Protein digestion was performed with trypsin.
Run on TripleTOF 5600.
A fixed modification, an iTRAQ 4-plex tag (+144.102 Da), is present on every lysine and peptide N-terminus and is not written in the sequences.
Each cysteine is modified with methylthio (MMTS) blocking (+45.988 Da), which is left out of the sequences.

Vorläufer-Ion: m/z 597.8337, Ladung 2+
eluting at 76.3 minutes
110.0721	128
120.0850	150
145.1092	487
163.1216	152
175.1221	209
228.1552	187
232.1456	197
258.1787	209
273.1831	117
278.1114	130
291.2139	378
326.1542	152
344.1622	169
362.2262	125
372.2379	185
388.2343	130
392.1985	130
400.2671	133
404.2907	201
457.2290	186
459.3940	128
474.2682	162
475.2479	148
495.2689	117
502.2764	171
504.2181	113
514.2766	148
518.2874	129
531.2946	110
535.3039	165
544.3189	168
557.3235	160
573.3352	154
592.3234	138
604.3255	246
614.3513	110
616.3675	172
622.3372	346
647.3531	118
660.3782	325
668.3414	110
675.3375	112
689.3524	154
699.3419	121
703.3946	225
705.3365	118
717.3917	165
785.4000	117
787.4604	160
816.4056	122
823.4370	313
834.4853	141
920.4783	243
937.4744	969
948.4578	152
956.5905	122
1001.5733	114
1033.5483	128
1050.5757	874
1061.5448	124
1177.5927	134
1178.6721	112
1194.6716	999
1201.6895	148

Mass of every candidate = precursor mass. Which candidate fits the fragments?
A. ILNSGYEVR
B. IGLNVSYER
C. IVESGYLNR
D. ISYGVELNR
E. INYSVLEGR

The peptide is INYSVLEGR (E). Per candidate, the matched b and y ions number 2 for A, 2 for B, 4 for C, 3 for D and 10 for E.

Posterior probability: 99%
Fragment matches: 145.11: tag ion, 175.12: y_1, 232.15: y_2, 344.16: y_3-NH3, 372.24: b_2, 474.27: y_4, 535.30: b_3, 573.34: y_5, 604.33: b_4-H2O, 622.34: b_4, 660.38: y_6, 703.39: b_5-H2O, 823.44: y_7, 834.49: b_6, 937.47: y_8, 1194.67: precursor